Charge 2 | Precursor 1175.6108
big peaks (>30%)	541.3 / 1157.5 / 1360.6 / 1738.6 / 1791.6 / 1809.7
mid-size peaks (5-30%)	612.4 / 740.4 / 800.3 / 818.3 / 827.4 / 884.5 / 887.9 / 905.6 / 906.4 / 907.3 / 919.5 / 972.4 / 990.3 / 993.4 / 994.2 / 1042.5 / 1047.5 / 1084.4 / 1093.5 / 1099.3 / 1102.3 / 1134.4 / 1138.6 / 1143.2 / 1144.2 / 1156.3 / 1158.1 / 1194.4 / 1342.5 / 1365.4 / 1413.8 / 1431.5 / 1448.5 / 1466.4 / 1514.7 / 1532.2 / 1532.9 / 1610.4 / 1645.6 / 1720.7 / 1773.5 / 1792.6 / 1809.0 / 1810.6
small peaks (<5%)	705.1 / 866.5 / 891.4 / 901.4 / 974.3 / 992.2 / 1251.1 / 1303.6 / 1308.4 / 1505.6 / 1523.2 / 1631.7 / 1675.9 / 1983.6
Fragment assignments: y5 541.3, y6 612.4, y8 740.4, y9 827.4, y10 884.5, y12 1042.5, y13 1099.3, y14 1156.3, y15 1303.6, y16 1360.6, y17 1431.5, y18 1532.9, y19 1645.6, b6 705.1, b7 818.3, b8 919.5, b9 990.3, b10 1047.5, b11 1194.4, b13 1308.4, b14 1365.4, b15 1466.4, b17 1610.4, b19 1738.6, b20 1809.7, y10-H2O 866.5, y14-H2O 1138.6, y16-H2O 1342.5, y17-H2O 1413.8, y18-H2O 1514.7, y20-H2O^2 887.9, b7-H2O 800.3, b8-H2O 901.4, b9-H2O 972.4, b15-H2O 1448.5, b16-H2O 1505.6, b19-H2O 1720.7, b20-H2O 1791.6, a8 891.4, b20-H2O iso1 1792.6, b20 iso1 1810.6
Sequences that fit:
1. DTDLLFLTAGM[+15.9949]GGGTGSGAAPIIAK | near certain, 99%
Formula: C102H168N26O35S | Calculated monoisotopic mass: 2349.1886 Da | Matched intensity: 76% | Cleavages seen: 14 of 24 | Neutral mass: 2349.207 Da | Stretches of unproven order: D1-F6, G18-A19, P21-K25

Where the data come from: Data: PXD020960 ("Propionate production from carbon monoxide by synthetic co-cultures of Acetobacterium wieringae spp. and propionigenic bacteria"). The study's record names Acetobacterium wieringae and Anaerotignum neopropionicum DSM 3847. The sample: strain: Acetobacterium wieringae strain JM + Anaerotignum neopropionicum DSM 3847; material: cell pellet; treatment: carbon monoxide with 20 mM acetate; medium: basal medium with 1 mM formate, 0.1 g/L yeast extract, 20 mM acetate, CO/N2/CO2 (50:30:20) headspace; time: day 15; extract: SDS lysate, in-gel trypsin digest; fraction: gel slice 2. The enzyme used for digestion was trypsin. The measurements used LTQ Orbitrap as the mass spectrometer and CID for fragmentation. Fragment masses are of low resolution, good to about 0.5 m/z.